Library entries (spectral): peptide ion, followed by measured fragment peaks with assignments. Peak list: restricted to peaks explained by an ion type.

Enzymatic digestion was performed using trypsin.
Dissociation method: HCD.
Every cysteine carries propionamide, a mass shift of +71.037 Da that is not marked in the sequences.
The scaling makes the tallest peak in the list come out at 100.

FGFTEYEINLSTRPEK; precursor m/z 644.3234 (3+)
[136.08,97.9] = imm. Y
[147.11,24.5] = y1
[177.10,68.9] = a2
[200.14,11.7] = internal IN-CO
[205.10,66.0] = b2
[221.13,18.4] = internal FT-CO
[228.13,13.3] = internal IN
[249.12,15.1] = internal FT
[265.12,18.6] = internal EY-CO
[288.13,13.9] = internal GFT-H2O
[293.11,42.9] = internal EY
[306.14,12.7] = internal GFT
[373.21,25.8] = y3
[394.16,14.8] = internal TEY
[407.23,13.7] = y7-NH3^2+
[523.20,13.3] = internal TEYE
[529.30,22.6] = y4
[630.35,24.4] = y5
[675.35,16.4] = y11^2+
[717.39,100.0] = y6
[731.37,13.7] = y12-NH3^2+
[739.88,13.1] = y12^2+
[790.39,31.5] = y13^2+
[830.47,45.1] = y7
[892.44,12.4] = y15^2+
[892.95,20.3] = y15^2+ isotope
[927.49,18.0] = y8-NH3
[944.51,93.2] = y8
[1057.60,40.8] = y9
[1186.64,27.5] = y10
[1349.70,21.9] = y11
Match confidence: 0.99

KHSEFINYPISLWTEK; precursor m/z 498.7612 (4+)
[147.11,20.9] = y1
[159.09,44.4] = imm. W
[173.13,26.0] = internal IS-CO
[183.15,44.7] = internal PI-CO
[201.12,14.6] = internal IS
[211.14,16.8] = internal PI
[228.13,7.9] = internal IN
[258.14,16.3] = y2-H2O
[276.15,18.2] = y2
[280.17,14.8] = internal PIS-H2O
[288.13,7.7] = internal WT
[298.18,9.2] = internal PIS
[377.20,42.7] = y3
[420.21,13.5] = b7-NH3^2+
[428.72,15.1] = b7^2+
[488.25,13.2] = internal INYP
[510.25,14.6] = b8^2+
[545.27,11.2] = y4-H2O
[558.78,9.0] = b9^2+
[563.28,58.2] = y4
[611.29,5.7] = b5-H2O
[629.31,9.6] = b5
[676.36,14.2] = y5
[742.38,9.0] = b6
[745.38,11.3] = y6-H2O
[763.40,100.0] = y6
[856.43,43.6] = b7
[876.48,9.9] = y7
[973.54,5.9] = y8
[1019.49,23.5] = b8
Match confidence: 0.99

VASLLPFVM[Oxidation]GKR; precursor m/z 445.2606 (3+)
[120.08,43.7] = imm. F
[143.12,96.5] = a2
[158.09,4.1] = y1-NH3
[159.08,6.1] = internal AS
[171.11,58.3] = b2
[173.13,56.4] = internal SL-CO
[175.12,26.5] = y1
[183.15,6.9] = internal LP-CO
[199.18,14.3] = internal LL-CO
[201.12,69.9] = internal SL
[211.14,4.4] = internal LP
[217.13,24.5] = internal PF-CO
[227.17,7.6] = internal LL
[240.13,10.0] = b3-H2O
[245.13,17.9] = internal PF
[254.15,52.1] = internal ASL-H2O
[258.14,11.6] = b3
[272.16,14.7] = internal ASL
[314.21,6.6] = internal SLL
[344.20,6.0] = internal PFV
[353.22,5.0] = b4-H2O
[360.23,7.4] = y3
[377.21,5.9] = y6^2+
[393.73,17.7] = y7-CH4SO^2+
[425.73,60.6] = y7^2+
[443.27,12.3] = y4-CH4SO
[482.28,9.6] = y8^2+
[484.32,4.5] = b5
[507.27,13.5] = y4
[542.34,13.9] = y5-CH4SO
[606.34,22.7] = y5
[689.41,13.0] = y6-CH4SO
[753.41,22.5] = y6
[786.46,72.5] = y7-CH4SO
[850.46,100.0] = y7
[899.55,6.9] = y8-CH4SO
[963.54,8.4] = y8
Match confidence: 0.99

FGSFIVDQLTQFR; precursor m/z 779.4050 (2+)
[120.08,72.7] = imm. F
[175.12,26.3] = y1
[177.10,6.1] = a2
[185.16,7.3] = internal IV-CO
[205.10,18.9] = b2
[207.11,10.7] = internal SF-CO
[213.16,6.2] = internal IV
[215.14,5.4] = internal LT
[233.16,10.7] = internal FI-CO
[235.11,9.3] = internal SF
[261.16,11.2] = internal FI
[274.12,39.8] = b3-H2O
[292.13,36.8] = b3
[322.19,11.3] = y2
[357.17,4.1] = internal DQL
[405.21,7.0] = internal GSFI
[411.20,14.7] = a4
[421.18,15.9] = b4-H2O
[439.20,9.2] = b4
[450.25,11.3] = y3
[534.27,7.5] = b5-H2O
[551.29,26.0] = y4
[664.38,16.0] = y5
[775.41,9.8] = y6-NH3
[792.44,44.7] = y6
[907.46,74.8] = y7
[989.50,4.5] = b9-H2O
[1006.53,100.0] = y8
[1119.61,39.4] = y9
[1266.67,5.9] = y10
Match confidence: 0.99

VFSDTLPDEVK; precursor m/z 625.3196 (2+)
[102.06,4.0] = imm. E
[120.08,100.0] = imm. F
[129.10,24.5] = y1-H2O
[130.09,5.4] = y1-NH3
[147.11,10.4] = y1
[185.09,2.7] = internal PD-CO
[197.13,3.5] = internal TL-H2O
[207.11,2.8] = internal FS-CO
[213.09,3.2] = internal PD
[215.14,2.9] = internal TL
[217.08,2.8] = internal DT
[219.15,73.9] = a2
[235.11,5.4] = internal FS
[246.18,6.5] = y2
[247.14,20.0] = b2
[286.10,5.4] = internal SDT-H2O
[304.12,6.4] = internal SDT
[334.18,3.7] = b3
[342.13,13.2] = internal PDE
[350.14,2.9] = internal FSD
[375.22,3.7] = y3
[417.20,3.9] = internal SDTL
[441.20,8.6] = internal PDEV
[490.25,2.6] = y4
[587.30,57.3] = y5
[700.38,8.5] = y6
[801.43,13.4] = y7
[916.46,9.6] = y8
[1003.49,46.8] = y9
Match confidence: 0.99

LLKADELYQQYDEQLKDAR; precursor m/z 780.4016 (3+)
[175.12,17.8] = y1
[187.07,6.1] = internal AD
[199.18,34.1] = a2
[227.17,9.9] = b2
[242.18,8.3] = internal LK
[245.08,6.0] = internal DE
[246.16,100.0] = y2
[292.13,9.2] = internal YQ
[315.17,6.6] = internal KAD
[316.11,8.4] = internal ADE
[358.16,10.1] = internal DEL
[361.18,21.5] = y3
[426.31,13.5] = b4
[489.28,16.2] = y4
[602.37,11.7] = y5
[670.37,7.7] = b6
[730.42,15.3] = y6
[783.46,14.4] = b7
[859.46,17.9] = y7
[946.52,9.3] = b8
[957.45,9.7] = y15^2+
[974.49,37.6] = y8
[992.97,12.8] = y16^2+
[1057.02,11.0] = y17^2+
[1120.54,8.3] = y9-NH3
[1137.55,30.6] = y9
[1248.57,8.4] = y10-NH3
[1265.62,19.9] = y10
[1376.64,6.4] = y11-NH3
[1393.68,11.9] = y11
[1556.71,5.8] = y12
[1557.72,7.6] = y12 isotope
Match confidence: 0.99